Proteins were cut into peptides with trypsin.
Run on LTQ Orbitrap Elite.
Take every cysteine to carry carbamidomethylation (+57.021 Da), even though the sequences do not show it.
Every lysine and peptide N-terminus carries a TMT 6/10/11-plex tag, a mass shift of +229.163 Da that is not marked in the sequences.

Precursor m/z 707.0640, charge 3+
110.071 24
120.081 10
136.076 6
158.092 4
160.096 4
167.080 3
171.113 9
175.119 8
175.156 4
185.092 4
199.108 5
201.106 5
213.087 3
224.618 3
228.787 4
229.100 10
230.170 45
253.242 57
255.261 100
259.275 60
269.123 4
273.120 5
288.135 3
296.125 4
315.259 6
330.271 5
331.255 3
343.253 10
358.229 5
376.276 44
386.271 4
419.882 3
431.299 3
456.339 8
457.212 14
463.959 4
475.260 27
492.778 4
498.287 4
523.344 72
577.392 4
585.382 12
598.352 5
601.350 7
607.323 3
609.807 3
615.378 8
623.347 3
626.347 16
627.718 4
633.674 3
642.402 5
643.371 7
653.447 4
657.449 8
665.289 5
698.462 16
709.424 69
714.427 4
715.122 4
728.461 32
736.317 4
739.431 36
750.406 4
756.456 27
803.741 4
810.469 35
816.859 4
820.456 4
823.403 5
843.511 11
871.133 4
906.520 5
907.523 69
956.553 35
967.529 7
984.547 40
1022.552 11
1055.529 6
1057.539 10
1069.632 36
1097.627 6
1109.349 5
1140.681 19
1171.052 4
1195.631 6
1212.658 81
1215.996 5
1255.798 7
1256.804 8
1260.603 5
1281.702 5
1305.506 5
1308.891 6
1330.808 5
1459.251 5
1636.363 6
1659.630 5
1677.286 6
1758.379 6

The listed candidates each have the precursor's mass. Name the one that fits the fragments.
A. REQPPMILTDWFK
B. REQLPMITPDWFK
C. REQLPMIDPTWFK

The answer is REQLPMIDPTWFK, option C.

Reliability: 0.99
Assignments: 1212.658 [b8]; 523.344 [y2]; 709.424 [y3]; 907.523 [y5]; 230.170 [tag ion]; 376.276 [y1]; 984.547 [b6]; 739.431 [b4-17]; 1069.632 [a7]; 956.553 [a6]; 810.469 [y4]; 728.461 [a4]; 756.456 [b4]; 626.347 [b3-17]; 457.212 [internal-PMID]; 1022.552 [y6]; 120.081 [imm. F]; 229.100 [internal-PM]; 171.113 [internal-PT-28]; 615.378 [a3]; 643.371 [b3]; 967.529 [b6-17]; 1097.627 [b7]; 1195.631 [b8-17]; 199.108 [internal-PT]; 201.106 [internal-PM-28]; 386.271 [b1]; 492.778 [b6(2+)]; 498.287 [b2-17]; 185.092 [internal-DP-28]; 213.087 [internal-DP]; 288.135 [internal-TW]